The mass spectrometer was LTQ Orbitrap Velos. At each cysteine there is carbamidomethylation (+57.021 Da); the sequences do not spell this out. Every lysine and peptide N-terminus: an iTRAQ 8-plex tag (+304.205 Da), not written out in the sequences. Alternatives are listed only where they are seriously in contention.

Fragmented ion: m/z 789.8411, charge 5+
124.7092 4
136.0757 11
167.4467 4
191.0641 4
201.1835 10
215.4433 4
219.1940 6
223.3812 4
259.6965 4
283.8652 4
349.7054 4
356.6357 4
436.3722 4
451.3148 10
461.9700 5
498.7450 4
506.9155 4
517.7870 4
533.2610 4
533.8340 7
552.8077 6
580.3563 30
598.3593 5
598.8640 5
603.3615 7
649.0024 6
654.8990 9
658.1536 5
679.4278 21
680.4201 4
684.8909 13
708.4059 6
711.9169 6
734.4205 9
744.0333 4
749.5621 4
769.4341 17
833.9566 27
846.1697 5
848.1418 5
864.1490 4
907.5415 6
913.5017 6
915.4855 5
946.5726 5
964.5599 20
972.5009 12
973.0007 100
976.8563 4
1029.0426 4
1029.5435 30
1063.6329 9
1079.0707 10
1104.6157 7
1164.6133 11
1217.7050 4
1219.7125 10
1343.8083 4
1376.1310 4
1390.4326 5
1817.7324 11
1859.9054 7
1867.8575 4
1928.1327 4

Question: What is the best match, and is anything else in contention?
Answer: SKIEEINDEYDLVGGGLTALGVVGDLVEK
Probability correct: 99%

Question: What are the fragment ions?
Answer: 451.3148 (y1+), 580.3563 (y2+), 679.4278 (y3+), 907.5415 (y5+), 964.5599 (y6+), 1063.6329 (y7+), 1219.7125 (y9+), 533.8340 (b4++), 598.3593 (b5++), 654.8990 (b6++), 711.9169 (b7++), 769.4341 (b8++), 833.9566 (b9++), 915.4855 (b10++), 973.0007 (b11++), 1029.5435 (b12++), 1079.0707 (b13++), 1164.6133 (b16++), 136.0757 (Imm-Y), 598.8640 (b5++ isotope), 680.4201 (y3+ isotope)

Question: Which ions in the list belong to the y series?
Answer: y1, y2, y3, y5, y6, y7 and y9.